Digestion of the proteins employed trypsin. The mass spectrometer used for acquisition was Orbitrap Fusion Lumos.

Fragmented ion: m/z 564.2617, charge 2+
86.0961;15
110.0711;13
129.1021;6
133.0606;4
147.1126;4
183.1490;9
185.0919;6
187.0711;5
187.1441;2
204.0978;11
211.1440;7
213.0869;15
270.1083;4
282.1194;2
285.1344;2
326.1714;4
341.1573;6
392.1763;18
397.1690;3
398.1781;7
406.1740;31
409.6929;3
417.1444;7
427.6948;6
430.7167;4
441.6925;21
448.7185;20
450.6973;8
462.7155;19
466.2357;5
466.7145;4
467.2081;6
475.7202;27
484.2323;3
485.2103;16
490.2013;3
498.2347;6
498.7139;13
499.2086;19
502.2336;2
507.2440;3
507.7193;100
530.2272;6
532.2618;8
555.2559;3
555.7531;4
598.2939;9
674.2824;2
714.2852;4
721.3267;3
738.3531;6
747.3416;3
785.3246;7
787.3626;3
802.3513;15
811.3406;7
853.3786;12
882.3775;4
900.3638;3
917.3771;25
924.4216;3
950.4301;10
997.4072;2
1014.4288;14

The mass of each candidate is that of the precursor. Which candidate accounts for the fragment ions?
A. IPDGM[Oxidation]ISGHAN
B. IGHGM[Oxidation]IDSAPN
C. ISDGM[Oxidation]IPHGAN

Candidate A, IPDGM[Oxidation]ISGHAN.

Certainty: 0.99
Ions assigned: immonium L/I (86.0961) | immonium H (110.0711) | y1 (133.0606) | a2 (183.1490) | int(PD-CO) (185.0919) | y2-NH3 (187.0711) | y2 (204.0978) | b2 (211.1440) | int(PD) (213.0869) | int(PDG) (270.1083) | int(SGH) (282.1194) | b3 (326.1714) | y3 (341.1573) | y4 (398.1781) | int(PDGM[Oxidation]) (417.1444) | b9(2+) (462.7155) | y10-CH4SO(2+) (475.7202) | y5 (485.2103) | b10(2+) (498.2347) | y10-H2O(2+) (498.7139) | y10-NH3(2+) (499.2086) | a5 (502.2336) | y10(2+) (507.7193) | b5 (530.2272) | p-CH4SO(2+) (532.2618) | p-H2O(2+) (555.2559) | p-NH3(2+) (555.7531) | y6 (598.2939) | y8-CH4SO (738.3531) | y8-NH3 (785.3246) | b8 (787.3626) | y8 (802.3513) | y9-CH4SO (853.3786) | y9 (917.3771) | b9 (924.4216) | y10-CH4SO (950.4301) | y10-NH3 (997.4072) | y10 (1014.4288)